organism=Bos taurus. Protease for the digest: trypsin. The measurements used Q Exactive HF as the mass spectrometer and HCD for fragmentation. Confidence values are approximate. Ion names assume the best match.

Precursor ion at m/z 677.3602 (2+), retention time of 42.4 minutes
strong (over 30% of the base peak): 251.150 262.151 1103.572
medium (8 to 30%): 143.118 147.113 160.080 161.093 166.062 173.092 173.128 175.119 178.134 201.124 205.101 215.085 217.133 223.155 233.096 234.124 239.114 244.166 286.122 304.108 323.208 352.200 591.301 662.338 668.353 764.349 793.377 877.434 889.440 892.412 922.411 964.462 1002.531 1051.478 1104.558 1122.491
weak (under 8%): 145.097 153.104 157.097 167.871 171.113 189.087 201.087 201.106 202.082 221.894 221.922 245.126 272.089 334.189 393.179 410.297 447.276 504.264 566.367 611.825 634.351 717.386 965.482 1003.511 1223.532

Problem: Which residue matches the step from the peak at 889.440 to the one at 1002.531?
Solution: A difference of 113.091 is observed; it matches leucine or isoleucine (L/I), residue mass 113.084.

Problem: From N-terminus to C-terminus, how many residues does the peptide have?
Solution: It has 12 residues.

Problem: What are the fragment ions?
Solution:
* 175.119 = y1
* 262.151 = y2
* 717.386 = y6
* 889.440 = y8
* 1002.531 = y9
* 1103.572 = y10
* 251.150 = b2
* 352.200 = b3
* 245.126 = y2-17
* 334.189 = b3-18
* 447.276 = b4-18
* 223.155 = a2
* 668.353 = precursor-18(2+)

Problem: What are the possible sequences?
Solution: LHTLGDNLLDSR
Match probability: 0.99
Probable co-eluting peptide: MTAEEMASDELK/2 at m/z 677.80, with y1 147.113, b2 233.096, y4 504.264, y5 591.301, y6 662.338, y7 793.377